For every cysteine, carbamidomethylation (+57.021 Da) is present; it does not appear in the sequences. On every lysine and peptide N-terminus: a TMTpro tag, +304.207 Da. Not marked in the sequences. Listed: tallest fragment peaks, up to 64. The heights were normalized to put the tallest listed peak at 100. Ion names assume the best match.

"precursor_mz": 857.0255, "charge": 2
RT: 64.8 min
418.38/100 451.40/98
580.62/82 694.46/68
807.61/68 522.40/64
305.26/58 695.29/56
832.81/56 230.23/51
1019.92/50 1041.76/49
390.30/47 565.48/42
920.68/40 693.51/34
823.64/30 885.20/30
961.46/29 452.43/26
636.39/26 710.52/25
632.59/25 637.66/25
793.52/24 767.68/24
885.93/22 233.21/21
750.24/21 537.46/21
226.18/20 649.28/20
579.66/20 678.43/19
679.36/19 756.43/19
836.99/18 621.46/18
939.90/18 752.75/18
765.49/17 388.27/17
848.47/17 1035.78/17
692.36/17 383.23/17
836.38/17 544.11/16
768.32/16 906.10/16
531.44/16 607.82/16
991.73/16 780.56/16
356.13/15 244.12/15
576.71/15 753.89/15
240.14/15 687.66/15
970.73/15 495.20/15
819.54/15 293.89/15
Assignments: b1 418.38; y1 451.40; y2 580.62; y3 694.46; b4 807.61; a1 390.30; b2 565.48; b5 920.68; y1 M+1 452.43; y4 793.52; a2 537.46; b3 678.43; y6 1035.78; a6 991.73
Ranking:
- LFLEIVNEK: almost certain, 99%
PTMs: only the fixed ones
Elemental formula: C68[13C]14H135N13[15N]4O21
Explained intensity: 36%
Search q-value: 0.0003
Organism: Mus musculus
Measured neutral mass: 1712.036 Da
Residues the ladder does not order: none

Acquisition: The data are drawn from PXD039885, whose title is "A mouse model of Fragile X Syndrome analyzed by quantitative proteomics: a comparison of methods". The sample comes from Mus musculus. Experimental condition: material: cerebellum; tmt mix: wild type and Fmr1 knockout. enzyme=trypsin. The peptide ions were fragmented by HCD; the mass spectrometer was Orbitrap Eclipse. The fragment scans are low resolution (about ±0.5 m/z).